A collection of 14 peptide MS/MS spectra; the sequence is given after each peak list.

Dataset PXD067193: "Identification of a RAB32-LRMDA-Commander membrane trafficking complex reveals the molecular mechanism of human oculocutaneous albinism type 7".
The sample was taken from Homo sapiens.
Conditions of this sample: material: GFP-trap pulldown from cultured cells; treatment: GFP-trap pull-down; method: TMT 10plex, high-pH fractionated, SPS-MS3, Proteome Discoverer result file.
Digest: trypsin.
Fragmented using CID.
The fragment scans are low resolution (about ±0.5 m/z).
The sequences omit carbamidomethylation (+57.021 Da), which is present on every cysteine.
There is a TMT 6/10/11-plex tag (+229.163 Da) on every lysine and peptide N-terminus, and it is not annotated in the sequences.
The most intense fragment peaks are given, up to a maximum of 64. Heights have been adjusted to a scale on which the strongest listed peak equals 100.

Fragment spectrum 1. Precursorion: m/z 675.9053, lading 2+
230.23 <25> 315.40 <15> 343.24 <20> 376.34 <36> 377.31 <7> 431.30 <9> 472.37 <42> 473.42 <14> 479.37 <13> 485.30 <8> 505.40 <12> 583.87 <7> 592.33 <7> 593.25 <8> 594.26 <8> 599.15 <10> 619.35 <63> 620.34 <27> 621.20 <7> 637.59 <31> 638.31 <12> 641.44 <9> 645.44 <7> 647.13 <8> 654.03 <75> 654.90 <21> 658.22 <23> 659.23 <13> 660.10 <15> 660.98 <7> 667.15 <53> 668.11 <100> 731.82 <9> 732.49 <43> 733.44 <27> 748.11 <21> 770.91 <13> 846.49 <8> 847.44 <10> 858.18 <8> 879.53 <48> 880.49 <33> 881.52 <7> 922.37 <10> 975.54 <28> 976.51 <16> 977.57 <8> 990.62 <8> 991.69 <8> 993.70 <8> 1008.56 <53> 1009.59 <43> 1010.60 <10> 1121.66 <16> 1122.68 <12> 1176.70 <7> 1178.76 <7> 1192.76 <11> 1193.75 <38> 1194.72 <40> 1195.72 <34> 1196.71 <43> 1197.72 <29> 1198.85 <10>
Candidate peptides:
1) IEFINEK [very high]
Annotation: 315.40 a1, 343.24 b1, 376.34 y1, 377.31 y1+i, 431.30 y5-H2O(2+), 472.37 b2, 473.42 b2+i, 505.40 y2, 619.35 y3 or b3, 667.15 prec-H2O(2+), 732.49 y4, 846.49 b5, 879.53 y5, 880.49 y5+i, 975.54 b6, 976.51 b6+i, 990.62 y6-H2O, 1008.56 y6, 1009.59 y6+i

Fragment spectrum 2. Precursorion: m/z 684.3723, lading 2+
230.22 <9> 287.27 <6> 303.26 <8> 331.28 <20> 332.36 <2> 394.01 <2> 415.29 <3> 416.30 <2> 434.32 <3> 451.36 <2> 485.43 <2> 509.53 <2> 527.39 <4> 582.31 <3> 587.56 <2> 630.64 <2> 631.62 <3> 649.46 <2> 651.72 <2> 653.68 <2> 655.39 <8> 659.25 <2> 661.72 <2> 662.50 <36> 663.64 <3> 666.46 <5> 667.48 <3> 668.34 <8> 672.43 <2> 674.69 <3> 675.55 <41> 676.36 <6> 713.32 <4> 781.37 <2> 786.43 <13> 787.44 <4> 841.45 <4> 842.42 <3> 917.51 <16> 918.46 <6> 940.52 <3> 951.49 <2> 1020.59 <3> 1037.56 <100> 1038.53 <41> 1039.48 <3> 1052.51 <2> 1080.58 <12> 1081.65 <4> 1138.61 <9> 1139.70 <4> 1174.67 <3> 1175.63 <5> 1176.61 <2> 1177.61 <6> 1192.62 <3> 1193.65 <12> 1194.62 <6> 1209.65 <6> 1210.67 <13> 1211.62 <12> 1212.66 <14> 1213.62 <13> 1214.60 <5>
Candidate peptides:
1) TPVQMMYLR [very high]
Annotation: 303.26 a1, 331.28 b1, 434.32 y3-NH3, 451.36 y3, 527.39 b3, 582.31 y4, 655.39 b4, 675.55 prec-H2O(2+), 713.32 y5, 786.43 b5, 787.44 b5+i, 841.45 y6, 917.51 b6, 918.46 b6+i, 940.52 y7, 1020.59 y8-NH3, 1037.56 y8, 1038.53 y8+i, 1080.58 b7, 1081.65 b7+i, 1175.63 b8-H2O, 1193.65 b8, 1194.62 b8+i

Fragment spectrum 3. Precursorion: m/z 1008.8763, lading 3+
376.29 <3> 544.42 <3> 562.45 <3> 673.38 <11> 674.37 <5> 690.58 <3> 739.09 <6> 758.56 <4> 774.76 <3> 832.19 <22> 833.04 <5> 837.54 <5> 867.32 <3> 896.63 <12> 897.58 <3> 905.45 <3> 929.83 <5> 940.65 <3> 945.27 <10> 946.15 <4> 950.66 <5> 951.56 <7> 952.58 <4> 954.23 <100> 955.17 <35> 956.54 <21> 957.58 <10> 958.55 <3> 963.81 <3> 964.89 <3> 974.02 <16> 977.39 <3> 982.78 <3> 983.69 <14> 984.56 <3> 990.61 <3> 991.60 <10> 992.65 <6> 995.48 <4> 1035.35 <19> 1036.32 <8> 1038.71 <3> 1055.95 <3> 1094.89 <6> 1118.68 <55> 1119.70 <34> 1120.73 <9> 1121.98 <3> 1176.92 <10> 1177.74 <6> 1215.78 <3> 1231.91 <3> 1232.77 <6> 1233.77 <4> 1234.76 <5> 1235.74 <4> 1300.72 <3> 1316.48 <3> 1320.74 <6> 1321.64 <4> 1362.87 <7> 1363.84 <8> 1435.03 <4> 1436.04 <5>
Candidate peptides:
1) SQVEPADYKADEDPALFQSVK [very high]
Annotation: 376.29 y1, 562.45 y3, 673.38 b4, 674.37 b4+i, 832.19 b11(2+), 837.54 y5, 896.63 b12(2+), 950.66 y6, 954.23 b13(2+), 956.54 b7, 957.58 b7+i, 1035.35 y14(2+), 1118.68 y8, 1119.70 y8+i, 1176.92 y17(2+), 1215.78 y9-H2O, 1362.87 y10

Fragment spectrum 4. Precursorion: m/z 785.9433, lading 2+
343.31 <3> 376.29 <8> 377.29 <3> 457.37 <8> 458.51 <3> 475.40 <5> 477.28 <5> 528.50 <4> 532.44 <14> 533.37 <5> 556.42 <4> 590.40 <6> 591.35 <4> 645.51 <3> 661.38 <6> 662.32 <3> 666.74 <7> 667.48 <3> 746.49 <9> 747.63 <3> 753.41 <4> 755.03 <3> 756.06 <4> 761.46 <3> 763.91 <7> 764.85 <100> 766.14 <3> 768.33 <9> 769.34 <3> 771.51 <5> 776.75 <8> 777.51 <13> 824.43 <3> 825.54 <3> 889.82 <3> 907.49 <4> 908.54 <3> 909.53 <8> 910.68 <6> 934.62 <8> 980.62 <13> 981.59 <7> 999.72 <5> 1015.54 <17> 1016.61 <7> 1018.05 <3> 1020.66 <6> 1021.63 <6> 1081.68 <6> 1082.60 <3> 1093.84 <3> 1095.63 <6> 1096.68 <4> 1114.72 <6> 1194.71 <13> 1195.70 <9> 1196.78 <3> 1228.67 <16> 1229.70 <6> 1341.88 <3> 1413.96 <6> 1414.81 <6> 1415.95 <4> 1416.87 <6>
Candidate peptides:
1) LNVGGTYFLTTR [very high]
Annotation: 343.31 b1, 377.29 y3, 457.37 b2, 458.51 b2+i, 528.50 a3, 556.42 b3, 753.41 b6-H2O, 771.51 b6, 934.62 b7, 1015.54 y9, 1016.61 y9+i, 1081.68 b8, 1082.60 b8+i, 1114.72 y10, 1194.71 b9, 1195.70 b9+i, 1228.67 y11, 1229.70 y11+i

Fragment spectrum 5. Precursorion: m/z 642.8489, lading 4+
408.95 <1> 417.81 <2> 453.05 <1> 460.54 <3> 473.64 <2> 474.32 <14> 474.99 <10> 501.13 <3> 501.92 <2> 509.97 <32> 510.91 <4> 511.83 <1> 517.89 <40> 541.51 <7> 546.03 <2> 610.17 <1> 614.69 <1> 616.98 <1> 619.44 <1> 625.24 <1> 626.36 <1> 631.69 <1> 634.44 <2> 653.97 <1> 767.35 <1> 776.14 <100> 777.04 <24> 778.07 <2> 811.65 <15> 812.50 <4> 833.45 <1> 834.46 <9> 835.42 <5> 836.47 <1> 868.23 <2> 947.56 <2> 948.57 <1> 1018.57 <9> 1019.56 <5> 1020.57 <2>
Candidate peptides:
1) EIFTNLAPFSEVSADGEKR [very high]
Annotation: 474.32 b6(2+), 509.97 b7(2+), 517.89 y12(3+), 541.51 y13(3+), 776.14 y12(2+), 811.65 y13(2+), 834.46 b5, 835.42 b5+i, 868.23 y14(2+), 1018.57 b7, 1019.56 b7+i

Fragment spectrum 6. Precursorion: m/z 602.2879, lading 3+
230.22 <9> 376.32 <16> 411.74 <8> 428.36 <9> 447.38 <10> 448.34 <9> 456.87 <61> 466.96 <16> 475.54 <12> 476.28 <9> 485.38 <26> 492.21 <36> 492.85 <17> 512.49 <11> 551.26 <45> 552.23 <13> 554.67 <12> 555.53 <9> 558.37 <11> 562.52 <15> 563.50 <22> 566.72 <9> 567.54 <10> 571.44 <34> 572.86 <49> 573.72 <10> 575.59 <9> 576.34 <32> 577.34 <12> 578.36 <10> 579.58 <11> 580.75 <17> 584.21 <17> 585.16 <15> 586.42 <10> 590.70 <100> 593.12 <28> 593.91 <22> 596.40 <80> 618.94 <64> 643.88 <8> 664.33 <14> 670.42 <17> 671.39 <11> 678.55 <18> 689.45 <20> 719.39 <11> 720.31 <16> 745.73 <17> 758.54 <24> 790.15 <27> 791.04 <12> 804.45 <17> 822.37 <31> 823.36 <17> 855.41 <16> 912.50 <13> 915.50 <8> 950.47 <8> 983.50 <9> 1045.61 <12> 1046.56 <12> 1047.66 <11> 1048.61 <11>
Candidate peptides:
1) GYGYGQGAGTLNM[Oxidation]DR [very high]
Annotation: 411.74 y7(2+), 447.38 y8(2+), 456.87 b7(2+), 492.21 b8(2+), 551.26 y4, 552.23 y4+i, 571.44 b10(2+), 596.40 prec-H2O(3+), 618.94 b11-H2O(2+), 664.33 y5, 670.42 b4, 678.55 y13(2+), 758.54 b13(2+), 822.37 y7, 823.36 y7+i, 855.41 b6, 912.50 b7, 950.47 y9, 983.50 b8

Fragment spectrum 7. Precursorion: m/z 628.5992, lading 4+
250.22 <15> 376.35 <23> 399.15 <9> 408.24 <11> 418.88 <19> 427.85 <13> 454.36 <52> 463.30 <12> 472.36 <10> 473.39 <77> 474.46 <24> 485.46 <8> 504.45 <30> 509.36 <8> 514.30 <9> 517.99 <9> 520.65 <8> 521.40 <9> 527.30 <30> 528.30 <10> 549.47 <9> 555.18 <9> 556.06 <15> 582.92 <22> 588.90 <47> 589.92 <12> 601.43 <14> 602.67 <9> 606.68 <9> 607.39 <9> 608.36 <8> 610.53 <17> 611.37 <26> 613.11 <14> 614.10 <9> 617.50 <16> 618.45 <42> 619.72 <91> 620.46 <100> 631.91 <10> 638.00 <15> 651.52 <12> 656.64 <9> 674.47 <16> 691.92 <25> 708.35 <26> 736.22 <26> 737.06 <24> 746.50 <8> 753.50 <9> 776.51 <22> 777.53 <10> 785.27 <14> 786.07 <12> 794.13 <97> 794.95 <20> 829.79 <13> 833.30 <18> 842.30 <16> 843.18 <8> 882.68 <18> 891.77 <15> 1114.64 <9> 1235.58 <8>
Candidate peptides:
1) EPAPETADGPYLVIVEQPK [very high]
Annotation: 376.35 y1, 473.39 y2, 474.46 y2+i, 509.36 b3-H2O, 527.30 b3, 528.30 b3+i, 549.47 b9(2+), 588.90 b10-H2O(2+), 601.43 y3, 708.35 y10(2+), 753.50 b5, 776.51 b13-H2O(2+), 794.13 y12(2+), 829.79 y13(2+) or y5, 842.30 b14(2+), 882.68 b15-H2O(2+), 891.77 b15(2+)

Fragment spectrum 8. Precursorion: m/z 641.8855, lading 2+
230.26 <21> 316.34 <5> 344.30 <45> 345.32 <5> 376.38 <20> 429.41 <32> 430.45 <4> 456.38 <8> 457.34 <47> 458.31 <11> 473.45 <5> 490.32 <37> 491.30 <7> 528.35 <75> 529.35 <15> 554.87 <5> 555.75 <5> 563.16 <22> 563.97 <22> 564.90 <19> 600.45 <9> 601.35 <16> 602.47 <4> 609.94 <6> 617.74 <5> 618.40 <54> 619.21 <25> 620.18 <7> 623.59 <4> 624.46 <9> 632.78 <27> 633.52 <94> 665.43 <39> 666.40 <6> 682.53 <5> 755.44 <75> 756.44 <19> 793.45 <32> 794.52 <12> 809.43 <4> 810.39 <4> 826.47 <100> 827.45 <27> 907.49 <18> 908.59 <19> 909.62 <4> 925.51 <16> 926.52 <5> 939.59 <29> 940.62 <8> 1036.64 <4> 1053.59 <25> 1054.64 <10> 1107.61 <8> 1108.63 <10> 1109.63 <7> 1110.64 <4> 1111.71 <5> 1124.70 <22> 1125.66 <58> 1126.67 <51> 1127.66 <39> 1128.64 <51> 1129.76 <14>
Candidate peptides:
1) NIAHQNK [very high]
Annotation: 316.34 a1, 344.30 b1, 376.38 y1, 429.41 a2, 457.34 b2, 458.31 b2+i, 473.45 y2-NH3, 490.32 y2, 491.30 y2+i, 528.35 b3, 529.35 b3+i, 600.45 y3-H2O, 601.35 y3-NH3, 602.47 y3-NH3+i, 618.40 y3, 619.21 y3+i, 632.78 prec-H2O(2+), 665.43 b4, 666.40 b4+i, 755.44 y4, 756.44 y4+i, 793.45 b5, 794.52 b5+i, 809.43 y5-NH3, 826.47 y5, 827.45 y5+i, 907.49 b6, 939.59 y6, 940.62 y6+i

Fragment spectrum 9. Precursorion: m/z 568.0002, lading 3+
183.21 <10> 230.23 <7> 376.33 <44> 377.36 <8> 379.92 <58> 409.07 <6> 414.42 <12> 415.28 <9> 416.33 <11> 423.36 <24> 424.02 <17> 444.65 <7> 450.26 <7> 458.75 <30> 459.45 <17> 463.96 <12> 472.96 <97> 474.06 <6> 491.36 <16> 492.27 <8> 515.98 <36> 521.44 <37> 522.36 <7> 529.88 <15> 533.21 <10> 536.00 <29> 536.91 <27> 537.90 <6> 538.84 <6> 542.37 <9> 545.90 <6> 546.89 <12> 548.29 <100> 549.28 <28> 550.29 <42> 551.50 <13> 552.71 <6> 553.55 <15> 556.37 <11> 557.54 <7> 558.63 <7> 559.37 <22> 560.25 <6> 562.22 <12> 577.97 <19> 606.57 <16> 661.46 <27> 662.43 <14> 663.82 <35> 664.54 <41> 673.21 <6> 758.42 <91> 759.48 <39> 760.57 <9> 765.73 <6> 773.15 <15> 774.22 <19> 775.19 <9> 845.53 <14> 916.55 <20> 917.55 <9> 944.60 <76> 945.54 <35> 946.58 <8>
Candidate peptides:
1) RPSSTSVPLGDK [very high]
Annotation: 376.33 y1, 377.36 y1+i, 379.92 b5(2+) or y5(2+), 414.42 b6-H2O(2+), 423.36 b6(2+), 463.96 b7-H2O(2+) or y7-H2O(2+), 472.96 y7(2+) or b7(2+), 491.36 y2, 521.44 b8(2+), 542.37 a3, 548.29 y3, 549.28 y3+i, 562.22 prec-H2O(3+), 577.97 b9(2+), 606.57 b10(2+), 661.46 y4, 662.43 y4+i, 663.82 b11(2+), 758.42 b5 or y5, 845.53 b6, 944.60 y7 or b7

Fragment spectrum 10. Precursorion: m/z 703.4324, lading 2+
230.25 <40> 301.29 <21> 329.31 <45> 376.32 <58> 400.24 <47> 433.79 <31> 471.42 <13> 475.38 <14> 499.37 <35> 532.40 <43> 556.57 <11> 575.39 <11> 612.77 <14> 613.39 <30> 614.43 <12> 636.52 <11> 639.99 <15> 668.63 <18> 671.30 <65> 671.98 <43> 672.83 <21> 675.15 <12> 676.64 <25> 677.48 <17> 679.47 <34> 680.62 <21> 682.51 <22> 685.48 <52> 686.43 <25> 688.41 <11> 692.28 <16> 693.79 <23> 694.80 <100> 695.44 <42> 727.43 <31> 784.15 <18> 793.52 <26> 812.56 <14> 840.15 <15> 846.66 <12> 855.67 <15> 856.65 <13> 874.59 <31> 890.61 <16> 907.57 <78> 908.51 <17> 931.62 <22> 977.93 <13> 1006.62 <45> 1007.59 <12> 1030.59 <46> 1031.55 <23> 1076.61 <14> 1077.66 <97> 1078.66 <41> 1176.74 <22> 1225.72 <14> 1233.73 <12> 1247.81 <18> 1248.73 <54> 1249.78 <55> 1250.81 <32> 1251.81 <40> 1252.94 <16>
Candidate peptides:
1) VAVNNFGVK [very high]
Annotation: 301.29 a1, 329.31 b1, 376.32 y1, 400.24 b2, 471.42 a3, 475.38 y2, 499.37 b3, 532.40 y3, 613.39 b4, 614.43 b4+i, 679.47 y4, 694.80 prec-H2O(2+), 727.43 b5, 793.52 y5, 874.59 b6, 907.57 y6, 908.51 y6+i, 931.62 b7, 1006.62 y7, 1007.59 y7+i, 1030.59 b8, 1031.55 b8+i, 1077.66 y8, 1078.66 y8+i

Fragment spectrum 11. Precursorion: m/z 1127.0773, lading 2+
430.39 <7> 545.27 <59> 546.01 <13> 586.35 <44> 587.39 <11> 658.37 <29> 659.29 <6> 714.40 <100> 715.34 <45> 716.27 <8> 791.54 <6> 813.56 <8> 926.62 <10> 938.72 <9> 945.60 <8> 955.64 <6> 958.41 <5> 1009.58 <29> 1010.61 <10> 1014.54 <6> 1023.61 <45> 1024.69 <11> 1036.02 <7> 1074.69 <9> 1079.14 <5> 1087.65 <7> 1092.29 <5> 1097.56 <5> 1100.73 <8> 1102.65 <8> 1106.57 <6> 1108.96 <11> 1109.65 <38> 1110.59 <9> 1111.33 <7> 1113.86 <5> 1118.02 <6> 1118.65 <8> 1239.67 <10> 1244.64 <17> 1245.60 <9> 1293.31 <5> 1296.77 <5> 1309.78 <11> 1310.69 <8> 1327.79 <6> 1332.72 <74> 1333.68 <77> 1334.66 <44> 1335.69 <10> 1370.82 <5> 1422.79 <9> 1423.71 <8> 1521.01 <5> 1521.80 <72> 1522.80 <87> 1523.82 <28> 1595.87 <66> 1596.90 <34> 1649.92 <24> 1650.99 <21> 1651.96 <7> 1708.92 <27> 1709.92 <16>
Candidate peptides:
1) AEDIPQMDDAFSQTVK [very high]
Annotation: 430.39 b2, 545.27 b3, 658.37 b4, 659.29 b4+i, 791.54 y5, 938.72 y6, 1009.58 y7, 1010.61 y7+i, 1014.54 b7, 1106.57 y8-H2O, 1118.02 prec-H2O(2+), 1239.67 y9, 1244.64 b9, 1245.60 b9+i, 1370.82 y10, 1595.87 y12, 1596.90 y12+i, 1708.92 y13, 1709.92 y13+i

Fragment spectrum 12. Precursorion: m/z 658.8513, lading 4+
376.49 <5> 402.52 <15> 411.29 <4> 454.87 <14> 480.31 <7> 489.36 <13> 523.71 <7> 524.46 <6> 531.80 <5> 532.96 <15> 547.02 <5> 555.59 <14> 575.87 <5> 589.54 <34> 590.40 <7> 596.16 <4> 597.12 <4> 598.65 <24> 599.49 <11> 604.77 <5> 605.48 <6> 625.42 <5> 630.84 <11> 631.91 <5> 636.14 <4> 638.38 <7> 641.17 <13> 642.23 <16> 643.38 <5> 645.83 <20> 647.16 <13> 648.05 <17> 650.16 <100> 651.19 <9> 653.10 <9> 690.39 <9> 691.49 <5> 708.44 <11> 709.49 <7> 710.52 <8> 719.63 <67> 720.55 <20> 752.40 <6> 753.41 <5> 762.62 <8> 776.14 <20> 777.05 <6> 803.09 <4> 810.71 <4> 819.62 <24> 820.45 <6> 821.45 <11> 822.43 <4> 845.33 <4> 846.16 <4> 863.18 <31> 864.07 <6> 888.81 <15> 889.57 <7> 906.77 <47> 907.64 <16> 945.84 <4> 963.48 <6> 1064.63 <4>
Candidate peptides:
1) VDYTLSSSLLQSVEEPMVHLR [very high]
Annotation: 555.59 y9(2+), 638.38 y5-NH3, 645.83 b10-H2O(2+), 690.39 b4-H2O, 691.49 b4-H2O+i, 708.44 b4, 709.49 b4+i, 719.63 y12(2+), 752.40 y6, 762.62 b12(2+), 776.14 y13(2+), 819.62 y14(2+), 821.45 b5, 822.43 b5+i, 863.18 y15(2+), 906.77 y16(2+), 1064.63 b8-H2O

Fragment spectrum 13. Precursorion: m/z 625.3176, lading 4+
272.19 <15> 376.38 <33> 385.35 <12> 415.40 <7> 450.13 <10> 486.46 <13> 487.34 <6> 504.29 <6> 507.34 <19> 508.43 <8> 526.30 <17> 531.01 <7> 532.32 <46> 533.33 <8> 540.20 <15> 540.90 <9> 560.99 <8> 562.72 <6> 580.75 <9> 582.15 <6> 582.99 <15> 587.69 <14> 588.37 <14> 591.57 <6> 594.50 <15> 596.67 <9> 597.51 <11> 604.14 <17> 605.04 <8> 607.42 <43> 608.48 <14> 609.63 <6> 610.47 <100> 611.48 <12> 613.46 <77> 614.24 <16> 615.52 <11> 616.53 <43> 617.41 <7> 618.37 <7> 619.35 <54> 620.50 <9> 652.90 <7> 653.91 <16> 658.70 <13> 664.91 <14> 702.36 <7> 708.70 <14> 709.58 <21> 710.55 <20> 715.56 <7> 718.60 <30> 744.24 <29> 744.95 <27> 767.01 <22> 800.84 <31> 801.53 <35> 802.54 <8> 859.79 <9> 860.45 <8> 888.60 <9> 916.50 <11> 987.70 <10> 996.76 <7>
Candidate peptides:
1) ELGGESNFGDALLDAGESMK [high]
Annotation: 376.38 y1, 507.34 y2, 508.43 y2+i, 594.50 y3, 618.37 b10(2+), 653.91 b11(2+), 715.56 b5, 718.60 y12(2+), 767.01 b13(2+), 888.60 b16(2+) or a7, 916.50 b7, 987.70 b18-H2O(2+), 996.76 b18(2+)

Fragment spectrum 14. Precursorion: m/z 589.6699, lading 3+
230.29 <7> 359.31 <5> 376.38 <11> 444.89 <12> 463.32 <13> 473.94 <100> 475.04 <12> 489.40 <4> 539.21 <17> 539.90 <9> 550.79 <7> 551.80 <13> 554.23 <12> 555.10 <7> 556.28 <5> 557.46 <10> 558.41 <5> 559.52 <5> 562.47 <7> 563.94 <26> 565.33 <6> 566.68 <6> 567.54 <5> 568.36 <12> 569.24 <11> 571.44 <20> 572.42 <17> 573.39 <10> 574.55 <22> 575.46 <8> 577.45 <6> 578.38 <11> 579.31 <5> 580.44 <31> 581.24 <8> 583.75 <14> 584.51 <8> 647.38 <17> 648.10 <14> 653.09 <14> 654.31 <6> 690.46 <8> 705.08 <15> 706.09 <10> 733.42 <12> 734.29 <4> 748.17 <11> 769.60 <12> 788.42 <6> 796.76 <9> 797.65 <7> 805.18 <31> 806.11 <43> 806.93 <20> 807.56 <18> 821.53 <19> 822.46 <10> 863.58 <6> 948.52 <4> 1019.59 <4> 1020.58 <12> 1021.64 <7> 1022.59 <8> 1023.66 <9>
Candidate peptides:
1) EDKDMVQSK [very high]
Annotation: 376.38 y1, 463.32 y2, 473.94 b4(2+), 539.21 b5(2+), 583.75 prec-H2O(3+), 647.38 y7(2+), 653.09 b7(2+), 690.46 y4, 705.08 y8(2+), 821.53 y5, 822.46 y5+i